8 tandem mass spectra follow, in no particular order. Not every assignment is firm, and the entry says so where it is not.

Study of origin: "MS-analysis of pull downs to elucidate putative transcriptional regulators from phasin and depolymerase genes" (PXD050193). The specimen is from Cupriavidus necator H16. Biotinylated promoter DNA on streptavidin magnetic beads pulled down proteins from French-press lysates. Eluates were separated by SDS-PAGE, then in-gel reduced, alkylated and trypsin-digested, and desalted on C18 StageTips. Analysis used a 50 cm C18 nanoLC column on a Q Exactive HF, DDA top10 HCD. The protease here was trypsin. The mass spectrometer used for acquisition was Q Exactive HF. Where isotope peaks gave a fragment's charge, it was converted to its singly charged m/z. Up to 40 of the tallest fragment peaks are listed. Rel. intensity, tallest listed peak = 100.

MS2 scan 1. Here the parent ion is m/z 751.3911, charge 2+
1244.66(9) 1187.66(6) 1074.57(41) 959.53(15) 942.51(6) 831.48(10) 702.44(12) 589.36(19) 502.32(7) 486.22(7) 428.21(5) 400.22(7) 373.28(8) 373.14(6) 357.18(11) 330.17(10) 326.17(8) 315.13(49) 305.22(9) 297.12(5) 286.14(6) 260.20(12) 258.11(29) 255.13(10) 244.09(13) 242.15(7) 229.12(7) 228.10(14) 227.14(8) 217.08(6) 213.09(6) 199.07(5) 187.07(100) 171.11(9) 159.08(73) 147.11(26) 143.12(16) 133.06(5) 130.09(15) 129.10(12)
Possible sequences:
  DAAGLN[+0.9840]QELSELLK | almost certain
Calculated mass: 1500.7672 Da
Neutral mass: 1500.768 Da
Explained peaks: y_1-18 (129.10), y_1-17 (130.09), internal GL-28 (143.12), y_1 (147.11), a_2 (159.08), internal GL (171.11), b_2 (187.07), internal SE-18 (199.07), internal SE (217.08), internal LN[+0.9840] (229.12), internal AGL (242.15), internal N[+0.9840]Q (244.09), b_3 (258.11), y_2 (260.20), internal GLN[+0.9840] (286.14), b_4-18 (297.12), b_4 (315.13), internal ELS (330.17), internal LN[+0.9840]Q (357.18), internal N[+0.9840]QE (373.14), y_3 (373.28), a_5 (400.22), b_5 (428.21), internal LN[+0.9840]QE (486.22), y_4 (502.32), y_5 (589.36), y_6 (702.44), y_7 (831.48), y_8-17 (942.51), y_8 (959.53), y_9 (1074.57), y_10 (1187.66), y_11 (1244.66)

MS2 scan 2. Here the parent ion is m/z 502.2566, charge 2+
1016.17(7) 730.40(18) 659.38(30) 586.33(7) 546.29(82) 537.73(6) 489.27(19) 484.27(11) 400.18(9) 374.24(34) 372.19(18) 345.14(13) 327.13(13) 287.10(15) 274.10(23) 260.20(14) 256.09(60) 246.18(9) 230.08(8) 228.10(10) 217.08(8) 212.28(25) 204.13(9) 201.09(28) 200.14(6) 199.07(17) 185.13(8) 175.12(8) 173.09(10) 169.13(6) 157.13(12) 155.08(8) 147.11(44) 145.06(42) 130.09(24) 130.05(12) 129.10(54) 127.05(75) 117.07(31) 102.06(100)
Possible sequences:
  GSEALGN[+0.9840]NLK | highly likely
  GSEALGNN[+0.9840]LK | less likely
The fragments leave the site open.
Calculated mass: 1002.4982 Da
Neutral mass: 1002.499 Da
Explained peaks, taking the likeliest candidate: imm E (102.06), a_2 (117.07), b_2-18 (127.05), y_1-18 (129.10), y_1-17 (130.09), b_2 (145.06), y_1 (147.11), internal AL-28 (157.13), internal EA-28 (173.09), internal AL (185.13), internal SE-18 (199.07), internal EA (201.09), internal SE (217.08), internal N[+0.9840]N (230.08), b_3-18 (256.09), y_2 (260.20), b_3 (274.10), internal GN[+0.9840]N (287.10), b_4-18 (327.13), b_4 (345.14), y_3 (374.24), internal LGN[+0.9840]N (400.18), y_4 (489.27), y_5 (546.29), y_6 (659.38), y_7 (730.40)

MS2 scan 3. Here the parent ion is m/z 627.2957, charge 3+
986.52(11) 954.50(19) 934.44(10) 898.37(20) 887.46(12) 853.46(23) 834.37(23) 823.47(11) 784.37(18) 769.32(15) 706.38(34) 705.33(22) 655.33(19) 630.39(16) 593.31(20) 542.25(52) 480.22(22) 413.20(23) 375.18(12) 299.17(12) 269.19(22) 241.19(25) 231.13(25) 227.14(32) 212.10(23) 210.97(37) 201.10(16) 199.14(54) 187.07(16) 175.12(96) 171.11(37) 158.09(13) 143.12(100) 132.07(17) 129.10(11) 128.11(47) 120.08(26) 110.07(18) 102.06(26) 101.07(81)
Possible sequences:
  [+26.0157]-SLADELEVVEGM[+15.9949]QFDR | highly likely
Calculated mass: 1878.8669 Da
Neutral mass: 1878.865 Da
Explained peaks: imm Q (101.07), imm E (102.06), imm F (120.08), y_1-17 (158.09), y_1 (175.12), a_2 (199.14), b_2 (227.14), b_4 (413.20), b_5 (542.25), b_6 (655.33), y_6-64 (705.33), y_6 (769.32), b_7 (784.37), y_7-64 (834.37), y_7 (898.37)

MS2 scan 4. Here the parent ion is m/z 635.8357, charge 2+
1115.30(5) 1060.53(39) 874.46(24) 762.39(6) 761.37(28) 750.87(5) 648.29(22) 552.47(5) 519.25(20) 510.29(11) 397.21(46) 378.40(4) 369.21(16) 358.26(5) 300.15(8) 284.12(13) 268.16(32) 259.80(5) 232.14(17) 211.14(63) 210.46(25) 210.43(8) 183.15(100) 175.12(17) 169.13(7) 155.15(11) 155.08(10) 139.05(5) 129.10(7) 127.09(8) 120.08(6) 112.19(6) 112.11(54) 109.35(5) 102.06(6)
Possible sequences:
  [+26.0157]-LAGELLEASEGR | highly likely
Calculated mass: 1269.6565 Da
Neutral mass: 1269.657 Da
Explained peaks: imm E (102.06), a_1 (112.11), y_1 (175.12), a_2 (183.15), b_2 (211.14), y_2 (232.14), b_3 (268.16), a_4 (369.21), b_4 (397.21), b_5 (510.29), y_5 (519.25), y_6 (648.29), y_7 (761.37), y_8 (874.46), y_10 (1060.53)

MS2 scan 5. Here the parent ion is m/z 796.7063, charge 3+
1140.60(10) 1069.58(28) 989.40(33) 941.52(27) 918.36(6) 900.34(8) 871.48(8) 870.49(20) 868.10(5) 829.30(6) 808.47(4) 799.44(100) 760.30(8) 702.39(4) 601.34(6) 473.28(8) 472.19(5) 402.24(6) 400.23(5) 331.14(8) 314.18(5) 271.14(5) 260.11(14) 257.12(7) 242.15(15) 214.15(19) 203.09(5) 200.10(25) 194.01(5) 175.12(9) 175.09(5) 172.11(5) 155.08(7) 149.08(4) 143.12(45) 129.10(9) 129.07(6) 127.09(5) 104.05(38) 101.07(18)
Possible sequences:
  [+57.0215]-LADDC[+57.0215]QSAAMQAGAAAPTQAGGLR | more likely than not
Neutral mass: 2387.097 Da
Explained peaks: imm Q (101.07), imm M (104.05), internal AG (129.07), a_1 (143.12), internal QA-28 (172.11), internal AM-28 (175.09), y_1 (175.12), internal QA (200.10), internal AM (203.09), a_2 (214.15), b_2 (242.15), internal QAG (257.12), internal MQ (260.11), internal AGAA (271.14), internal AMQ (331.14), y_8^2 (400.23), y_4 (402.24), y_5 (473.28), y_6 (601.34), y_7 (702.39), b_6 (760.30), y_8 (799.44), b_7-18 (829.30), y_9 (870.49), b_8-18 (900.34), b_8 (918.36), y_10 (941.52), b_9 (989.40), y_12 (1069.58), y_13 (1140.60)

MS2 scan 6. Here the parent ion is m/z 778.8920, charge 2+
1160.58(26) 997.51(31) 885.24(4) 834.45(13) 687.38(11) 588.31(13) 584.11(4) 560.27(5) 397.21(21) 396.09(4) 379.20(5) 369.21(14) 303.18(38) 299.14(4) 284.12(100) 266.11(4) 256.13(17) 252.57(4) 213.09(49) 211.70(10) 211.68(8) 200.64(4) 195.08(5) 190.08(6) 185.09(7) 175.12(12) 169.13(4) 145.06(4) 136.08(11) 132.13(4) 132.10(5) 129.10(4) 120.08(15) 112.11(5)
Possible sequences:
  [+26.0157]-EGALYYFVGIDGAR | highly likely
Calculated mass: 1555.7671 Da
Neutral mass: 1555.769 Da
Explained peaks: imm F (120.08), imm Y (136.08), y_1 (175.12), a_2 (185.09), b_2-18 (195.08), b_2 (213.09), a_3 (256.13), b_3-18 (266.11), b_3 (284.12), y_3 (303.18), a_4 (369.21), b_4-18 (379.20), b_4 (397.21), b_5 (560.27), y_6 (588.31), y_7 (687.38), y_8 (834.45), y_9 (997.51), y_10 (1160.58)

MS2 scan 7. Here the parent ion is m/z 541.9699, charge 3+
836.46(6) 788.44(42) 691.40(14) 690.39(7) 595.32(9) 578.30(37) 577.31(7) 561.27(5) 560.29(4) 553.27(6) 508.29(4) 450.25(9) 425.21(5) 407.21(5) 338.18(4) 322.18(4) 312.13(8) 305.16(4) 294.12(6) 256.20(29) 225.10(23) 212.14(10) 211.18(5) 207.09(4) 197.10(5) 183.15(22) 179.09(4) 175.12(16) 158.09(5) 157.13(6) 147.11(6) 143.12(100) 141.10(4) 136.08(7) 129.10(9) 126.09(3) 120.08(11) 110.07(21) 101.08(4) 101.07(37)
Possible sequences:
  [+57.0215]-LLSHSIQPIQQFR | more likely than not
Neutral mass: 1622.888 Da
Explained peaks: imm Q (101.07), imm H (110.07), imm F (120.08), a_1 (143.12), y_1-17 (158.09), y_1 (175.12), internal SH-28 (197.10), internal SH-18 (207.09), internal SH (225.10), a_2 (256.20), internal SHS-18 (294.12), y_2-17 (305.16), internal SHS (312.13), y_2 (322.18), internal LSH (338.18), internal LSHS (425.21), y_3 (450.25), b_4 (508.29), y_4-18 (560.29), y_4-17 (561.27), b_5-18 (577.31), y_4 (578.30), b_5 (595.32), b_6-18 (690.39), y_5 (691.40), y_6 (788.44), b_7 (836.46)

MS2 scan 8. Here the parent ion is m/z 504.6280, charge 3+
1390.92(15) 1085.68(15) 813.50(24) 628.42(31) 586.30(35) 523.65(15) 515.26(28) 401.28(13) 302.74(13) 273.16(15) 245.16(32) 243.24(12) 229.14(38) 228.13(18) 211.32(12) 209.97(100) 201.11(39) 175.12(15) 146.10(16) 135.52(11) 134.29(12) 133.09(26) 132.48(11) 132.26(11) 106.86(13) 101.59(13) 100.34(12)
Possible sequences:
  [+26.0157]-VFGGQAINAGGIIIR | highly likely
Calculated mass: 1510.8620 Da
Neutral mass: 1510.862 Da
Explained peaks: y_1 (175.12), internal GGI (228.13), a_2 (245.16), b_2 (273.16), y_3 (401.28), b_5 (515.26), b_6 (586.30), y_6 (628.42), y_8 (813.50)